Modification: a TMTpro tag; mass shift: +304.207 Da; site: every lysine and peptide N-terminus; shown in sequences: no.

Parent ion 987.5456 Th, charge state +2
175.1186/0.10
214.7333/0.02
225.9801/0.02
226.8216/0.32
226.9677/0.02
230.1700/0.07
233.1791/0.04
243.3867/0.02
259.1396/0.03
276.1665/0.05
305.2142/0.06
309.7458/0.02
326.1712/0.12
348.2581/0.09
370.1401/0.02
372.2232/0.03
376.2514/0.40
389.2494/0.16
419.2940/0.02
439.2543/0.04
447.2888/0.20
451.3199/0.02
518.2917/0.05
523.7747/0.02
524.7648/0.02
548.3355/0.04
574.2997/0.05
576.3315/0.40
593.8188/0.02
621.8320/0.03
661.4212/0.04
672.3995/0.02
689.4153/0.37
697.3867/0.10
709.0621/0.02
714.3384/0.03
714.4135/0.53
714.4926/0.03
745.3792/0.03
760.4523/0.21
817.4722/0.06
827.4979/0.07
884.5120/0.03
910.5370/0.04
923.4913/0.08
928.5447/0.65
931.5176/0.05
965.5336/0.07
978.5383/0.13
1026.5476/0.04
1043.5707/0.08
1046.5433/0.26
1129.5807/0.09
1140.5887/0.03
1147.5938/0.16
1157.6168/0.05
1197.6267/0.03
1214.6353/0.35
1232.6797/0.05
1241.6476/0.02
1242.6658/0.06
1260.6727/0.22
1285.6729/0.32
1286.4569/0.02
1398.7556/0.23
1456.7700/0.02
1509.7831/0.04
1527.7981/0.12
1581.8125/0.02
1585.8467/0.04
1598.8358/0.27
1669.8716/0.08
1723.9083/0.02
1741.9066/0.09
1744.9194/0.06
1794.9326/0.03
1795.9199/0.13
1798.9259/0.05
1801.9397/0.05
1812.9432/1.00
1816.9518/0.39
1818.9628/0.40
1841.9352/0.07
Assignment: AAELAGNDTIPVEITR
Assignment confidence: 0.99
PTMs: only the fixed ones
Formula: C79[13C]7H145N21[15N]2O29
Monoisotopic mass: 1973.0754 Da
Explained intensity: 65%
Order not shown by the fragments: P11-V12
Matched peaks: [(175.1186, "y(1)"), (259.1396, "y(2)-NH3"), (276.1665, "y(2)"), (305.2142, "intact tag"), (326.1712, "internal PVE"), (348.2581, "a(1)"), (372.2232, "y(3)-NH3"), (376.2514, "b(1)"), (389.2494, "y(3)"), (419.2940, "a(2)"), (439.2543, "internal IPVE"), (447.2888, "b(2)"), (518.2917, "y(4)"), (548.3355, "a(3)"), (576.3315, "b(3)"), (661.4212, "a(4)"), (689.4153, "b(4)"), (697.3867, "y(6)-NH3"), (714.4135, "y(6)"), (760.4523, "b(5)"), (817.4722, "b(6)"), (827.4979, "y(7)"), (910.5370, "y(8)-H2O"), (928.5447, "y(8)"), (931.5176, "b(7)"), (978.5383, "parent-H2O²⁺"), (1026.5476, "y(9)-NH3"), (1043.5707, "y(9)"), (1046.5433, "b(8)"), (1129.5807, "b(9)-H2O"), (1140.5887, "y(10)-NH3"), (1147.5938, "b(9)"), (1157.6168, "y(10)"), (1214.6353, "y(11)"), (1232.6797, "a(10)"), (1242.6658, "b(10)-H2O"), (1260.6727, "b(10)"), (1285.6729, "y(12)"), (1398.7556, "y(13)"), (1509.7831, "y(14)-H2O"), (1527.7981, "y(14)"), (1581.8125, "y(15)-NH3"), (1585.8467, "b(13)"), (1598.8358, "y(15)")]

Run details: Digest: trypsin. MS instrument: Orbitrap Fusion Lumos.